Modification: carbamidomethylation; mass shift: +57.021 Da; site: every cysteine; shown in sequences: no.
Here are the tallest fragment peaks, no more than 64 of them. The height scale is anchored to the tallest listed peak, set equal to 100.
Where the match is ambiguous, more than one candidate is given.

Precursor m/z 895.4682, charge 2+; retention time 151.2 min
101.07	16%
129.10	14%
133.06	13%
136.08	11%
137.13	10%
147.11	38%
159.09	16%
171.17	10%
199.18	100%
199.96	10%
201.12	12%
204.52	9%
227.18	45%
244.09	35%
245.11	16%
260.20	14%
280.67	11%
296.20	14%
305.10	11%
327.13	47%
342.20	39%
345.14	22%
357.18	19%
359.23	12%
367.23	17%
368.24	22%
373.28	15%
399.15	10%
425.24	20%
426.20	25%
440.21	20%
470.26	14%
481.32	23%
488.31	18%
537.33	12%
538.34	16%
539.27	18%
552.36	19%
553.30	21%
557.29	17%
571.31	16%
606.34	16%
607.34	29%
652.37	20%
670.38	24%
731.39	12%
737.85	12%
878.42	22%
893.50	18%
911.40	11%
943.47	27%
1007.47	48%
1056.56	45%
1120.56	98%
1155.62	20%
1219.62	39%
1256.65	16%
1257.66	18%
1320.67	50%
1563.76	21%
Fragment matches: y1 = 147.11 | y2 = 260.20 | y3 = 373.28 | y4 = 488.31 | y6 = 731.39 | y8 = 1007.47 | y9 = 1120.56 | y10 = 1219.62 | y11 = 1320.67 | y13 = 1563.76 | b2 = 227.18 | b3 = 342.20 | b4 = 470.26 | b5 = 571.31 | b6 = 670.38 | y1-H2O = 129.10 | y8-CH4SO = 943.47 | y9-CH4SO = 1056.56 | y10-CH4SO = 1155.62 | b5-H2O = 553.30 | b6-H2O = 652.37 | a2 = 199.18 | int(TV) = 201.12 | int(DQ) = 244.09 | int(DQT-H2O) = 327.13 | int(DQT) = 345.14 | int(LDQ) = 357.18 | Q immonium = 101.07
Top hit: LLDQTVLEM[Oxidation]NEDLIK
Assignment confidence: confident
Alternative assignments: none
Intensity explained: 64%; Bonds covered: 11 of 14; Precursor neutral mass: 1788.922 Da

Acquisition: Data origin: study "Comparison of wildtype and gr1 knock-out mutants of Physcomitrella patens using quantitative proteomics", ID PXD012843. Organism of origin: Physcomitrium patens. Sample conditions: material: protonema; treatment: low light; mixed genotypes: wild type background (plastid roGFP2 sensor line) and gr1 knockout. The peptides come from proteins digested with trypsin. Run on Q Exactive, fragmented with HCD.